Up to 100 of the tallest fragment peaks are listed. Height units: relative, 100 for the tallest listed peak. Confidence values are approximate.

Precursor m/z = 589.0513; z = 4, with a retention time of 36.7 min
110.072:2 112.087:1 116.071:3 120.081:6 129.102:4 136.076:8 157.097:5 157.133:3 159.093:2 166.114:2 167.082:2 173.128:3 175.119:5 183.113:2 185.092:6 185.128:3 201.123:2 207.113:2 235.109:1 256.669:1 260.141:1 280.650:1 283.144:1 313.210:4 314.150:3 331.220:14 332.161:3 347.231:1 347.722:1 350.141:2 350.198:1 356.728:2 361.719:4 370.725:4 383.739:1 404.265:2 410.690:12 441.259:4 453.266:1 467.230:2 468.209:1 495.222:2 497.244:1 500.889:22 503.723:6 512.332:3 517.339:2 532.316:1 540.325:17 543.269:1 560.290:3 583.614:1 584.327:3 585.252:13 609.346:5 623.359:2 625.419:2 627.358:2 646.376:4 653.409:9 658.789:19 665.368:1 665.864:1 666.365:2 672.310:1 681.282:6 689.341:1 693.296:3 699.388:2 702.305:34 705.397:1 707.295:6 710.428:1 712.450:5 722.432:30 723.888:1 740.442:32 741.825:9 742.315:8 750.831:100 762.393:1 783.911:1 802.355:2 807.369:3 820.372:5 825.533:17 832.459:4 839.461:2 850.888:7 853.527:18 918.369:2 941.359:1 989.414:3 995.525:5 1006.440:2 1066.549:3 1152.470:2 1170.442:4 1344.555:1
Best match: NRIGVLSLPSFYADMEGGDRR (secure)
Chemical formula: C101H161N31O32S | Intensity explained: 84% | Backbone bonds with an ion: 14 of 20 | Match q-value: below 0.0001 | Protein: Carboxyl-terminal protease (Amuc_1631, B2UM07) | Taxon: Akkermansia muciniphila
Annotated peaks: [(175.119, "y1"), (331.220, "y2"), (166.114, "y2++"), (560.290, "y5"), (280.650, "y5++"), (820.372, "y7"), (410.690, "y7++"), (468.209, "y8++"), (1006.440, "y9"), (503.723, "y9++"), (585.252, "y10++"), (658.789, "y11++"), (702.305, "y12++"), (750.831, "y13++"), (500.889, "y13+++"), (807.369, "y14++"), (850.888, "y15++"), (441.259, "b4"), (540.325, "b5"), (653.409, "b6"), (740.442, "b7"), (370.725, "b7++"), (853.527, "b8"), (313.210, "y2-H2O"), (543.269, "y5-NH3"), (672.310, "y6-NH3"), (918.369, "y8-NH3"), (989.414, "y9-NH3"), (1152.470, "y10-NH3"), (693.296, "y12-H2O++"), (741.825, "y13-H2O++"), (742.315, "y13-NH3++"), (722.432, "b7-H2O"), (361.719, "b7-H2O++"), (584.327, "b11-NH3++"), (665.368, "b12-H2O++"), (665.864, "b12-NH3++"), (512.332, "a5"), (625.419, "a6"), (712.450, "a7"), (825.533, "a8"), (129.102, "internal GV-CO"), (157.097, "internal GV"), (167.082, "internal PS-H2O"), (173.128, "internal LS-CO"), (183.113, "internal LS-H2O"), (185.092, "internal PS"), (201.123, "internal LS"), (207.113, "internal SF-CO"), (235.109, "internal SF"), (314.150, "internal PSF-H2O"), (332.161, "internal PSF"), (495.222, "internal PSFY"), (112.087, "R-NH3 immonium"), (120.081, "F immonium"), (136.076, "Y immonium"), (666.365, "b12-NH3++ iso1")]

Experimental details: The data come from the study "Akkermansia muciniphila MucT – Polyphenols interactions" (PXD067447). Sample origin: Akkermansia muciniphila ATCC BAA-835. The digest was prepared with trypsin. Note that the data were acquired on Orbitrap Exploris 480 with HCD fragmentation.